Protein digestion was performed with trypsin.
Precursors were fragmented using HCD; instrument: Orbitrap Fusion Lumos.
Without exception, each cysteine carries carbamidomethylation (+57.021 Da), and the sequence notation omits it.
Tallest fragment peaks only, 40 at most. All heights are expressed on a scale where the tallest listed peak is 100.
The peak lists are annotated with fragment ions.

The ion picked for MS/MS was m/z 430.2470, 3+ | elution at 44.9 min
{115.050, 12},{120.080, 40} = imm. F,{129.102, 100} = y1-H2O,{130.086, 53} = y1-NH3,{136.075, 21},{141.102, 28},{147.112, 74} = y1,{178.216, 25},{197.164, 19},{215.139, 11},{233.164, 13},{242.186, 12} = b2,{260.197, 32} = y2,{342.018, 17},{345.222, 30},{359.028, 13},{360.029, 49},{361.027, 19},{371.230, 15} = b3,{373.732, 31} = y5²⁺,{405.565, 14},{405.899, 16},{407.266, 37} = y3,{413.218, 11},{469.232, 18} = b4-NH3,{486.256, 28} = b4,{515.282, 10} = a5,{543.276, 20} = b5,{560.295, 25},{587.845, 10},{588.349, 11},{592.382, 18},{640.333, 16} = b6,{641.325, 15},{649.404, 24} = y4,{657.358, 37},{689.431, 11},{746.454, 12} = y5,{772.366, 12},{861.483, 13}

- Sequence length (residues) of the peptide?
  It has 10 residues.

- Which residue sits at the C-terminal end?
  K, that is, lysine.

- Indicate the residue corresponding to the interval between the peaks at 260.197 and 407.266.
  The gap equals 147.069 and corresponds to phenylalanine (F), which has a residue mass of 147.068.

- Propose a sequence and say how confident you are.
  1) KLEDGPK[+114.0429]FLK, firm, 99%

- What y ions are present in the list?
  y1, y2, y3, y4 and y5.

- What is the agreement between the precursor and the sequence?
  The deviation from the calculated m/z of 430.2468 is +0.4 ppm.